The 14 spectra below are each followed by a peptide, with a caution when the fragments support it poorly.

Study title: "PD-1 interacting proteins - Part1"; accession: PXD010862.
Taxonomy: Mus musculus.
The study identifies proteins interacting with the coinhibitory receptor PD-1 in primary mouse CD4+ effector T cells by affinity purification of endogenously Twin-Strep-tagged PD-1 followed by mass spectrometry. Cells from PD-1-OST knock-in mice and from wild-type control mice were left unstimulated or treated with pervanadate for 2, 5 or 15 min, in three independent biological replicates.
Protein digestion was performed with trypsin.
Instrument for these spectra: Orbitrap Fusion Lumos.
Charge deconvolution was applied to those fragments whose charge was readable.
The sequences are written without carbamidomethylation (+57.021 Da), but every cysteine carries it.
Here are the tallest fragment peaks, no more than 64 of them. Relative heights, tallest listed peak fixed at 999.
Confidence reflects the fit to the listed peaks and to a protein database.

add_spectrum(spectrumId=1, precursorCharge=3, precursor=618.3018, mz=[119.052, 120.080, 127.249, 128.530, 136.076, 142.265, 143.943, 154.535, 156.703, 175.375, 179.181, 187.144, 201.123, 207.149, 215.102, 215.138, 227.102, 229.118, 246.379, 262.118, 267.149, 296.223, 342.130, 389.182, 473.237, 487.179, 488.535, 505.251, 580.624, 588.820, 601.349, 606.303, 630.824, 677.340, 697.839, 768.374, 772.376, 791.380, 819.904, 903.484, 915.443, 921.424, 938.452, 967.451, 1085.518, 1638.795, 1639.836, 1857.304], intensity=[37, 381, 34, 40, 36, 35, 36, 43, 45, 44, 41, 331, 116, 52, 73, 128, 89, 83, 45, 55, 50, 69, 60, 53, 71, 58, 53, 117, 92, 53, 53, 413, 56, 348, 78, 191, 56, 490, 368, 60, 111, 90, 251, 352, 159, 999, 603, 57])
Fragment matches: y4 (505.251); y5 +T (606.303); y6 +A (677.340); y7 +N (791.380); y8 +F (938.452); y9 +F (1085.518); b2 +EV (229.118); b7 (768.374); b8 +F (915.443); y8-NH3 (921.424); a2 (201.123); int(DPE) (342.130); int(PEVF) (473.237); immonium F (120.080)
Proposed sequence: EVVDPEVFFNATGCLR [90%]
Formula: C82H125N21O26S | Calculated monoisotopic mass: 1851.8825 Da | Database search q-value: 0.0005 | Protein: Plakophilin-1 (Pkp1, P97350) | Order not fixed by the main ion series: E1-V2, V3-V7, G13-R16

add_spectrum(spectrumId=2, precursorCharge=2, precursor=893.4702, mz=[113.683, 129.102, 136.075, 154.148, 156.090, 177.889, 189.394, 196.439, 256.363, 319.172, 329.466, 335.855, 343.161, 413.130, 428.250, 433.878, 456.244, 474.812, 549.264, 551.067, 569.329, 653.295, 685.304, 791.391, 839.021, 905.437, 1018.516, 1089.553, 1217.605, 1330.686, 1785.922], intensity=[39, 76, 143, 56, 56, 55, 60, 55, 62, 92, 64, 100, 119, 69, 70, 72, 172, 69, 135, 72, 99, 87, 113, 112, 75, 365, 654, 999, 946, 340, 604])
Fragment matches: y3 +SGR (319.172); y5 +TE (549.264); y7 +EI (791.391); y8 +N (905.437); y9 +L (1018.516); y10 +A (1089.553); y11 +Q (1217.605); y12 +L (1330.686); b4 (343.161); b5 +L (456.244); b6 +L (569.329); a5 (428.250); prec (1785.922)
Proposed sequence: LGGDLLQALNEITESGR [99%]
Formula: C75H128N22O28 | Calculated monoisotopic mass: 1784.9268 Da | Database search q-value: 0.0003 | Protein: Integrin beta-2 (Itgb2, P11835) | Order not fixed by the main ion series: L1-D4, E11-I12, T13-E14, S15-R17

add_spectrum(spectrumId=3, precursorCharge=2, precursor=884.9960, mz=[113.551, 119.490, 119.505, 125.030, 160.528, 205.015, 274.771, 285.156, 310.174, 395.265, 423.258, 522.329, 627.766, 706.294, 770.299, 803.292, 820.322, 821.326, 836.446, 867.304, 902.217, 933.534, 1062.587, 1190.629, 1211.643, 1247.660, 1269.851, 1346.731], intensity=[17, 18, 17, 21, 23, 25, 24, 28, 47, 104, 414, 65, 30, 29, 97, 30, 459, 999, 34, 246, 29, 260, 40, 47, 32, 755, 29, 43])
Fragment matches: y9 (933.534); y10 +E (1062.587); y11 +Q (1190.629); y12 +G (1247.660); y13 +V (1346.731); b3 +(pyro)-QVV (310.174); b4 +L (423.258); b5 +V (522.329); b8 +GQE (836.446); a4 (395.265); int(VGQ) (285.156)
Proposed sequence: (pyro)-QVVLVGQEPVLFSGSVK [90%]
Formula: C82H133N19O24 | Calculated monoisotopic mass: 1767.9771 Da | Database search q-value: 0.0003 | Protein: Antigen peptide transporter 2 (Tap2, P36371) | Order not fixed by the main ion series: Q1-V3, P9-K17

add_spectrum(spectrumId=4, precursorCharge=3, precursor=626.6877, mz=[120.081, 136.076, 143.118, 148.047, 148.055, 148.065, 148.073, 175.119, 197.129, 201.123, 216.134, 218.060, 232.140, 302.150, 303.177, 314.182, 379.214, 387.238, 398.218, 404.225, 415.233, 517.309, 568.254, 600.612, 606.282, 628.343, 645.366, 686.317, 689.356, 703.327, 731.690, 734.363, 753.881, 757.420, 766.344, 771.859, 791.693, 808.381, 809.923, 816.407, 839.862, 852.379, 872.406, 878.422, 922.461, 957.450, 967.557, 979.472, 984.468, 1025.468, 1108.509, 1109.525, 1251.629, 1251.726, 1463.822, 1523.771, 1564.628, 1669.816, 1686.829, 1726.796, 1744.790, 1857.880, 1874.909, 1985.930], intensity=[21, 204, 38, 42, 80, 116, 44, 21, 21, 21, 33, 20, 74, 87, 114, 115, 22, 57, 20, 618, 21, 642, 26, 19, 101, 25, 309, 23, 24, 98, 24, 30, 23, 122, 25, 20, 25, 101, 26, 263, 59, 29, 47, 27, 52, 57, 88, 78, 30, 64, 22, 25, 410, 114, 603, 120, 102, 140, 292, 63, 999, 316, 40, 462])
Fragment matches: y7 (757.420); y7++ (379.214); y9 +PI (967.557); y15 (1463.822); b3 +GPF (302.150); b4 +L (415.233); a4 (387.238); immonium F (120.081)
Proposed sequence: GPFLPASAVAPIPSPSNKK [60%]

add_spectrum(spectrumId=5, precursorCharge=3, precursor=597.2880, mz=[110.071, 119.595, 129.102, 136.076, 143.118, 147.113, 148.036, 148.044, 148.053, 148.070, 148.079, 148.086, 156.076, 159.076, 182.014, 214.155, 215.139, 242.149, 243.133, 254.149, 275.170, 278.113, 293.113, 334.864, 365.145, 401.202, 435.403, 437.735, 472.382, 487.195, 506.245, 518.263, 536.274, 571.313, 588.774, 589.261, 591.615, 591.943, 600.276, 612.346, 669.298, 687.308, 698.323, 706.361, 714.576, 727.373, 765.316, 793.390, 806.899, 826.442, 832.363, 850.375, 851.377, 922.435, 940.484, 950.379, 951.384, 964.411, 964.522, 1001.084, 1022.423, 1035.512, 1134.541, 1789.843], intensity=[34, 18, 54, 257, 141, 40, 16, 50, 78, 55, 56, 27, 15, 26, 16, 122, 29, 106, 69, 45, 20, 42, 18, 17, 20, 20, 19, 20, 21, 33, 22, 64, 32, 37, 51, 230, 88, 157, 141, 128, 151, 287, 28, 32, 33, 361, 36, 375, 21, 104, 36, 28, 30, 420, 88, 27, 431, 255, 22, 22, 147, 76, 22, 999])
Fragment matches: y1 +K (147.113); y2 +Q (275.170); y5 +SLH (612.346); y6 +D (727.373); y7 +V (826.442); y8 +N (940.484); b4 (487.195); b5 +L (600.276); b6 +S (687.308); b7 +Y (850.375); b8 +N (964.411); y1-H2O (129.102); b6-H2O (669.298); b7-H2O (832.363); prec-NH3+++ (591.615); prec (1789.843); int(SYN) (365.145); immonium H (110.071); immonium Y (136.076); prec-NH3+++ isotope (591.943); b7 isotope (851.377)
Proposed sequence: HYEGLSYNVDSLHQK [99%]
Formula: C79H116N22O26 | Calculated monoisotopic mass: 1788.8431 Da | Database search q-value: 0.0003 | Protein: Disintegrin and metalloproteinase domain-containing protein 10 (Adam10, O35598) | Order not fixed by the main ion series: H1-G4, S11-H13

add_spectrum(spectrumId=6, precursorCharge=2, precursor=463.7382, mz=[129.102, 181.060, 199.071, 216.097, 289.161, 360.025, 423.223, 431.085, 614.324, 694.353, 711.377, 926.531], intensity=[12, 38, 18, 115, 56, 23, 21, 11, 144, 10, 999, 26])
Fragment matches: y2 +NR (289.161); y5 +PLD (614.324); y6 +P (711.377); b2 +SQ (216.097); y6-NH3 (694.353); b2-NH3 (199.071); int(PPLD) (423.223)
Proposed sequence: SQPPLDNR [90%]
Formula: C38H63N13O14 | Calculated monoisotopic mass: 925.4617 Da | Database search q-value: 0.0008 | Protein: Unconventional myosin-Ig (Myo1g, Q5SUA5) | Order not fixed by the main ion series: S1-Q2, P4-D6, N7-R8

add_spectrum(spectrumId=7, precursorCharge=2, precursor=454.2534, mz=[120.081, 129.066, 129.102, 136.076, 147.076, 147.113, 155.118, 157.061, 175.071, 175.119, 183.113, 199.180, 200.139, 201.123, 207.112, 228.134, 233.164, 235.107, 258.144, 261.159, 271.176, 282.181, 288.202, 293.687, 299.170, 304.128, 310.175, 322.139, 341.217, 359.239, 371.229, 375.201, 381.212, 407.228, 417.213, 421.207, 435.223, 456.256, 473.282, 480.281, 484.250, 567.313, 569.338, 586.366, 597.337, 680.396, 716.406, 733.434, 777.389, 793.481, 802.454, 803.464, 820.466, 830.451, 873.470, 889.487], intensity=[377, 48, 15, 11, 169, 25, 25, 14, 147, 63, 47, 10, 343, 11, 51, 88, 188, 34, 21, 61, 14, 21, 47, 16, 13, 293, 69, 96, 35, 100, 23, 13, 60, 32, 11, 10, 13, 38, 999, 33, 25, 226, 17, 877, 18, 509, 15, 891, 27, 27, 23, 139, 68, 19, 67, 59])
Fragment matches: y1 +R (175.119); y2 +L (288.202); y3 +A (359.239); y4 +N (473.282); y5 +I (586.366); y5++ (293.687); y6 +F (733.434); y7 +S (820.466); b2 +SS (175.071); b3 +F (322.139); b4 +I (435.223); y2-NH3 (271.176); y4-NH3 (456.256); y5-NH3 (569.338); y6-NH3 (716.406); y7-H2O (802.454); b2-H2O (157.061); b3-H2O (304.128); b4-H2O (417.213); a2 (147.076); a4 (407.228); int(IN-CO) (200.139); int(SF-CO) (207.112); int(IN) (228.134); int(FI-CO) (233.164); int(SF) (235.107); int(FI) (261.159); int(INA) (299.170); int(FIN) (375.201); immonium F (120.081)
Proposed sequence: SSFINALR [99%]
Formula: C40H66N12O12 | Calculated monoisotopic mass: 906.4923 Da | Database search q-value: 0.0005 | Order not fixed by the main ion series: none

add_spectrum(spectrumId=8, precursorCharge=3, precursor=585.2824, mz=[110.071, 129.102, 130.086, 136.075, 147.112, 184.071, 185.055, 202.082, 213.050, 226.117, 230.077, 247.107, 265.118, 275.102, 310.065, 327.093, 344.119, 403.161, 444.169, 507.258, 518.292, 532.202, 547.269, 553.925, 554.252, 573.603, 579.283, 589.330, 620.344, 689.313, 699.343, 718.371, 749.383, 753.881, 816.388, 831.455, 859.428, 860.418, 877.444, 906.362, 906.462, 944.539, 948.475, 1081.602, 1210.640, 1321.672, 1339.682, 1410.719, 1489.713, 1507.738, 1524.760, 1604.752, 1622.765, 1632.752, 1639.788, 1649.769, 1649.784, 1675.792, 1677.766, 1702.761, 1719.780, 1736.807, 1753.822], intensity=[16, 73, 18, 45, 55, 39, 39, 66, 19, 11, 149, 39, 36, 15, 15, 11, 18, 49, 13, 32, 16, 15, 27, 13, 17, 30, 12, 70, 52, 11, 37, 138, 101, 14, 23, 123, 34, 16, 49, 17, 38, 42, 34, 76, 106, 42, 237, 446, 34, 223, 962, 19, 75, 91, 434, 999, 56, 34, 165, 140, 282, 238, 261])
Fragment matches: y1 +K (147.112); y4 +ENK (518.292); y5 +A (589.330); y6 +E (718.371); y7 +L (831.455); y8 +L (944.539); y9 +H (1081.602); y10 +E (1210.640); y11 +E (1339.682); y12 +A (1410.719); y13 +N (1524.760); y14 +D (1639.788); y14+++ (547.269); b2 +ND (230.077); b3 +N (344.119); y1-H2O (129.102); y1-NH3 (130.086); y11-H2O (1321.672); y13-NH3 (1507.738); y13-H2O++ (753.881); y14-NH3 (1622.765); b2-NH3 (213.050); b3-NH3 (327.093); b8-NH3 (906.362); a2 (202.082); prec-H2O+++ (579.283); prec (1753.822); int(NAEE) (444.169); immonium H (110.071)
Proposed sequence: NDNAEEHLLEAENKK [99%]
Formula: C72H116N22O29 | Calculated monoisotopic mass: 1752.8279 Da | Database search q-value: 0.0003 | Protein: B-cell receptor-associated protein 29 (Bcap29, Q61334) | Order not fixed by the main ion series: E12-K14

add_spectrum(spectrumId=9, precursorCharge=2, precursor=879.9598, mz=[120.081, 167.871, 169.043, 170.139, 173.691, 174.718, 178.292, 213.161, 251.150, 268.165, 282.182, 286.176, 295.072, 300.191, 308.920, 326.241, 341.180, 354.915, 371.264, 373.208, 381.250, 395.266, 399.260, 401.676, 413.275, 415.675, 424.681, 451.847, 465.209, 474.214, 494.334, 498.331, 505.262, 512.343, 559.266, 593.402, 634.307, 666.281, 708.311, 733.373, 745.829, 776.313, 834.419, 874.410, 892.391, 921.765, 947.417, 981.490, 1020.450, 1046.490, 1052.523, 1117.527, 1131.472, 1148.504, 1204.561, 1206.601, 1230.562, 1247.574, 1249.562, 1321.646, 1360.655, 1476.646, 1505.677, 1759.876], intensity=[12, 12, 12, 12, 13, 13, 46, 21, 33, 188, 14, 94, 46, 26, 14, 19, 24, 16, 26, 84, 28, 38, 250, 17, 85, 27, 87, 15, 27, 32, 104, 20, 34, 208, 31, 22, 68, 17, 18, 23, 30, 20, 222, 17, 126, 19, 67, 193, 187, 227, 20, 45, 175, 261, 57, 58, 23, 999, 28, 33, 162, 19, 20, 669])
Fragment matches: y3 +PEK (373.208); y8 (892.391); y9 +Q (1020.450); y10 +Q (1148.504); y11 +V (1247.574); y12 +I (1360.655); b3 +VSV (286.176); b4 +L (399.260); b5 +I (512.343); y10-NH3 (1131.472); y11-NH3 (1230.562); b3-H2O (268.165); b4-H2O (381.250); b5-H2O (494.334); b6-H2O (593.402); a4 (371.264); int(VL) (213.161); int(SVL-H2O) (282.182); int(SVL) (300.191); int(VLI) (326.241); int(SVLI) (413.275)
Proposed sequence: VSVLIVQQTDTSDPEK [90%]
Formula: C75H127N19O29 | Calculated monoisotopic mass: 1757.9047 Da | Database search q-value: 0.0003 | Protein: Ran GTPase-activating protein 1 (Rangap1, P46061) | Order not fixed by the main ion series: V1-V3, T9-D13, P14-K16

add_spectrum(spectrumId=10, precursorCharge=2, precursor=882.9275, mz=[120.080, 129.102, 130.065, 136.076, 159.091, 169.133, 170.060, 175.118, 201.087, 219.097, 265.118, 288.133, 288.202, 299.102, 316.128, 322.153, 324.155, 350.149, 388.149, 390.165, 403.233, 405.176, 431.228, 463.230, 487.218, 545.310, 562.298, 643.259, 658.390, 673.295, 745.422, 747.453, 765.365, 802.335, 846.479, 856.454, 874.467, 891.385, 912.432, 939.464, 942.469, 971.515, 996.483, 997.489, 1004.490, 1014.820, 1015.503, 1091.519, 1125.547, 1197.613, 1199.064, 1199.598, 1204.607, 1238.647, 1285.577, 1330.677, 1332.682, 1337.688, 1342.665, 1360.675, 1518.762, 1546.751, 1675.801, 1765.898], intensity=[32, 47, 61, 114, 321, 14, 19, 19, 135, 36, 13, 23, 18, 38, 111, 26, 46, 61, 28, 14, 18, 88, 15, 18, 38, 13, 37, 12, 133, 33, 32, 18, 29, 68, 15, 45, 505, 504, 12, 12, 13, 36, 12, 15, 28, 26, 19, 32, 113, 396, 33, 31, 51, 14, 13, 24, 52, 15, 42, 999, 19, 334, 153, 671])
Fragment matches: y2 +EA (219.097); y3 +W (405.176); y7 (891.385); b5 (545.310); b6 +I (658.390); b7 +S (745.422); b8 +E (874.467); b9 +P (971.515); b11 +PE (1197.613); b12 +Y (1360.675); b13 +W (1546.751); b14 +E (1675.801); y2-H2O (201.087); b8-H2O (856.454); b12-H2O (1342.665); b13-NH3++ (765.365); a12 (1332.682); a13 (1518.762); int(WE-CO) (288.133); int(WE) (316.128); int(YW-CO) (322.153); int(EPP) (324.155); int(YW) (350.149); int(PEY) (390.165); int(GPYI) (431.228); int(PPEY) (487.218); int(PPEYW) (673.295); int(PPEYWE) (802.335); immonium Y (136.076); immonium W (159.091)
Proposed sequence: KVGPYISEPPEYWEA [99%]
Formula: C84H117N17O25 | Calculated monoisotopic mass: 1763.8407 Da | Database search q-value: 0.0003 | Order not fixed by the main ion series: K1-Y5, P10-E11

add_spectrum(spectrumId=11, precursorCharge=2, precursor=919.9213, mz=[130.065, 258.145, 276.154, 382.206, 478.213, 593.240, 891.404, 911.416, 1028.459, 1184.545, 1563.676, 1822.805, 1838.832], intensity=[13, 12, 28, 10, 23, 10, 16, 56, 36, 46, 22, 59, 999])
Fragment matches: y2 +EK (276.154); y4 +SD (478.213); y5 +D (593.240); y8 +NAL (891.404); y9 +H (1028.459); y11 +GV (1184.545); b16 (1563.676); y2-H2O (258.145); prec (1838.832)
Proposed sequence: (pyro)-QGAGLNMGVHNALDSDEK [90%]
Formula: C75H119N23O29S | Calculated monoisotopic mass: 1837.8265 Da | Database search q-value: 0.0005 | Protein: Unconventional myosin-Ig (Myo1g, Q5SUA5) | Order not fixed by the main ion series: Q1-M7, G8-V9, N11-L13, S15-D16, E17-K18

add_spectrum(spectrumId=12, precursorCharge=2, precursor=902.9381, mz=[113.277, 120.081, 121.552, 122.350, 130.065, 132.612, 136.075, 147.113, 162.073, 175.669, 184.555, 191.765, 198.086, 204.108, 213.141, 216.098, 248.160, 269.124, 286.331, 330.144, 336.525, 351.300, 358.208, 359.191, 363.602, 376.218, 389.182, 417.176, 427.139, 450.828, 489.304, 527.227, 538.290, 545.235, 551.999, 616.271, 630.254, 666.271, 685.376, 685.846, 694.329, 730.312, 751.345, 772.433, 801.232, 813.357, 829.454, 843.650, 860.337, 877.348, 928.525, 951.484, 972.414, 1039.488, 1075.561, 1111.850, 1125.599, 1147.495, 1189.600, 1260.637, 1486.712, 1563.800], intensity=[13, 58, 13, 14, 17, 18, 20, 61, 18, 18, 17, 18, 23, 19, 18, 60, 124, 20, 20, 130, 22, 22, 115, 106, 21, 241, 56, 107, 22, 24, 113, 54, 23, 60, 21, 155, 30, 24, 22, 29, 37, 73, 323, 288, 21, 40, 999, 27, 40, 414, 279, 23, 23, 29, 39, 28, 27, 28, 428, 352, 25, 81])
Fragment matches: y1 +K (147.113); y2 +T (248.160); y3 +Q (376.218); y4 +I (489.304); y6 +PW (772.433); y7 +G (829.454); y8 +V (928.525); y9 +M(ox) (1075.561); y10 +N (1189.600); y11 +A (1260.637); b3 +(pyro)-QFA (330.144); b4 +S (417.176); b5 +Q (545.235); b6 +A (616.271); b7 +N (730.312); b8 +M(ox) (877.348); y3-H2O (358.208); y3-NH3 (359.191); y10-CH4SO (1125.599); y12-H2O++ (685.846); b5-H2O (527.227); a4 (389.182); int(SQ-H2O) (198.086); int(SQ) (216.098); immonium F (120.081)
Proposed sequence: (pyro)-QFASQANM(ox)VGPWIQTK [99%]
Formula: C81H121N21O24S | Calculated monoisotopic mass: 1803.8614 Da | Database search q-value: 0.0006 | Protein: Alpha-actinin-4 (Actn4, P57780) | Order not fixed by the main ion series: Q1-A3, P11-W12

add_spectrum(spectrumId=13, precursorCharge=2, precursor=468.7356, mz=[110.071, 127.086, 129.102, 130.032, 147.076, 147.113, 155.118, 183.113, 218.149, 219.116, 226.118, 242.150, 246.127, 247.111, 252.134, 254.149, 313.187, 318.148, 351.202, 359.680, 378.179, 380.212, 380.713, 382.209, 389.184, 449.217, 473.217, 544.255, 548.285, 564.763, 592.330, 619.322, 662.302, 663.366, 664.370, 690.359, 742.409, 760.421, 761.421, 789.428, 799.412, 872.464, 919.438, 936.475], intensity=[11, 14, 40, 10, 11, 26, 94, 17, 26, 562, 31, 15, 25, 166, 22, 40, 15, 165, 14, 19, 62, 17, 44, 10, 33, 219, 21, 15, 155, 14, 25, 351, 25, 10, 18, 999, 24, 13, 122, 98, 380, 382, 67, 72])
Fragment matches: y1 +K (147.113); y2 +A (218.149); y3 +C (378.179); y4 +A (449.217); y5 +V (548.285); y6 +A (619.322); y7 +A (690.359); y8 +V (789.428); b2 +M(ox)V (247.111); b3 +A (318.148); b4 +A (389.184); y1-H2O (129.102); b2-CH4SO (183.113); b3-CH4SO (254.149); a2 (219.116); int(VAA) (242.150); int(AAVA) (313.187)
Proposed sequence: M(ox)VAAVACAK [99%]
Formula: C38H69N11O12S2 | Calculated monoisotopic mass: 935.4569 Da | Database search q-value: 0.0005 | Protein: Methylcrotonoyl-CoA carboxylase beta chain, mitochondrial (Mccc2, Q3ULD5) | Order not fixed by the main ion series: none

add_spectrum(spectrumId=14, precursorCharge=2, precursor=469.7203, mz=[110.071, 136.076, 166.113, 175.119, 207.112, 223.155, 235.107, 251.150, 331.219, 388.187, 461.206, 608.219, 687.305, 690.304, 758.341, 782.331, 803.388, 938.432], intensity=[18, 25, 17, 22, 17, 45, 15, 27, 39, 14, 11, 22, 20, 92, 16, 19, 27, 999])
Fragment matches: y1 +R (175.119); y2 +R (331.219); y6++ (388.187); b2 +YA (235.107); b5 +EED (608.219); y5-NH3 (687.305); y6-NH3 (758.341); a2 (207.112); prec-NH3++ (461.206); prec (938.432); immonium Y (136.076)
Proposed sequence: YAEEDRR [90%]
Formula: C38H59N13O15 | Calculated monoisotopic mass: 937.4254 Da | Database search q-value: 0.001 | Protein: Stress-70 protein, mitochondrial (Hspa9, P38647) | Order not fixed by the main ion series: E3-D5